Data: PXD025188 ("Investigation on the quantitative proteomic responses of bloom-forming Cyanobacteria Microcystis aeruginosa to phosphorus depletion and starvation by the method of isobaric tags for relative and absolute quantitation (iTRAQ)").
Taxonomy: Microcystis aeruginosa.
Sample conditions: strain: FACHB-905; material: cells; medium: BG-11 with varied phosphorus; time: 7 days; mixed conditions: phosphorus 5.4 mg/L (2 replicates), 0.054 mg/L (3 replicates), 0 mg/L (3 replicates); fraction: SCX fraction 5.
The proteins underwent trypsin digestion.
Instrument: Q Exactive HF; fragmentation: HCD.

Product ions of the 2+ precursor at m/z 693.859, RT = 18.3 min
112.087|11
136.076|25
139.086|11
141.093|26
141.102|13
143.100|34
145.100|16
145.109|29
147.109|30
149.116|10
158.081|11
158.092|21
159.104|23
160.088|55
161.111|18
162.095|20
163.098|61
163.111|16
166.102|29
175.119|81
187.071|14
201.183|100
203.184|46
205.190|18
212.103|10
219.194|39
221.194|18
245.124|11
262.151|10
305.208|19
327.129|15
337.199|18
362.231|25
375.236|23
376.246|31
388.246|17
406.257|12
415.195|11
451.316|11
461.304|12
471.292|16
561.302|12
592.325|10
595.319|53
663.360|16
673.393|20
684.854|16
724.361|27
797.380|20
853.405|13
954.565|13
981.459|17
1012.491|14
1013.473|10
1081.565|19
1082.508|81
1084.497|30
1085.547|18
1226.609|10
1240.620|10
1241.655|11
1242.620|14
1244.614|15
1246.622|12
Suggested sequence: (itraq8)-TQEYGEISR (very high, 99%)
Matched intensity: 21%; Protein: non-specific serine/threonine protein kinase (kaiC, B0JQ11); Residues: 177-185; Precursor neutral mass: 1385.703 Da; Residues whose order the peaks leave open: G5-E6
Assigned peaks: 112.087 (Imm-R-NH3); 136.076 (Imm-Y); 158.092 (y1-NH3); 175.119 (y1); 245.124 (y2-NH3); 262.151 (y2); 375.236 (y3); 406.257 (b1); 561.302 (y5); 663.360 (b3); 684.854 (precursor-H2O(2+)); 724.361 (y6); 853.405 (y7); 981.459 (y8); 1012.491 (b6)